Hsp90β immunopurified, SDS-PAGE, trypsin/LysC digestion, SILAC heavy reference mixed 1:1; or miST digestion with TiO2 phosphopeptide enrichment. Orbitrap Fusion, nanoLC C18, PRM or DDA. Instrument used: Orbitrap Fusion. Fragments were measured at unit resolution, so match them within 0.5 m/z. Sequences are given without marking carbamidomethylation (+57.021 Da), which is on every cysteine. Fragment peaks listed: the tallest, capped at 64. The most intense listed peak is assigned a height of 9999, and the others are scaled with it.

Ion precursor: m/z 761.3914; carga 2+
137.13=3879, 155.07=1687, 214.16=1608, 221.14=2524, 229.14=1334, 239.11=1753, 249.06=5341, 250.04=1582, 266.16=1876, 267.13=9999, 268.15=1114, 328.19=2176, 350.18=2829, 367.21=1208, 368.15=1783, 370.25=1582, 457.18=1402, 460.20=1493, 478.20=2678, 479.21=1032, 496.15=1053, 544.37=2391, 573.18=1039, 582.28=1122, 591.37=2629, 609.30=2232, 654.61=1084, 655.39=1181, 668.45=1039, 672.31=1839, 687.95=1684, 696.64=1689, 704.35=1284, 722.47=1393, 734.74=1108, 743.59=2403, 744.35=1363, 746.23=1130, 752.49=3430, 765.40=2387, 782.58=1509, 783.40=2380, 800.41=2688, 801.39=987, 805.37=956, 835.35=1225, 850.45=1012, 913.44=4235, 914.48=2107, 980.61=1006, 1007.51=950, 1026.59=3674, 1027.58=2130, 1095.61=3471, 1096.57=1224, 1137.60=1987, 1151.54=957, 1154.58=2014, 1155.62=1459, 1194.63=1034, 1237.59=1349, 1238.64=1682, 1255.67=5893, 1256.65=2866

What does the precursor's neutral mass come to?
1520.768 Da, i.e. (m/z − 1.00728) × 2.

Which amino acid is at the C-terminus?
Residue: lysine (K).

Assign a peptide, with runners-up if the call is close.
EHTQLLQQSSSQK[Label:13C(6)15N(2)] 99%

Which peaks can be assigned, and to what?
267.13 is b2, 1255.67 is y11, 249.06 is b2-18, 913.44 is y8, 137.13 is y1-18, 1026.59 is y9, 752.49 is parent-18^2, 1256.65 is y11 isotope, 350.18 is b3-18, 800.41 is y7, 478.20 is b4-18, 591.37 is b5-18, 544.37 is y5, 783.40 is y7-17, 609.30 is b5, 1027.58 is y9 isotope, 914.48 is y8 isotope, 1154.58 is y10, 1137.60 is y10-17, 266.16 is y2-17, 672.31 is y6, 368.15 is b3, 239.11 is a2, 155.07 is y1, 1238.64 is y11-17, 370.25 is y3, 1155.62 is y10 isotope, 457.18 is y4, 722.47 is b6, 704.35 is b6-18, 496.15 is b4, 850.45 is b7, 801.39 is y7 isotope

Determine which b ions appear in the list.
b2, b3, b4, b5, b6 and b7.

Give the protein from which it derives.
E3 ubiquitin-protein ligase LRSAM1 (LRSAM1, Q6UWE0), residues 280 to 292.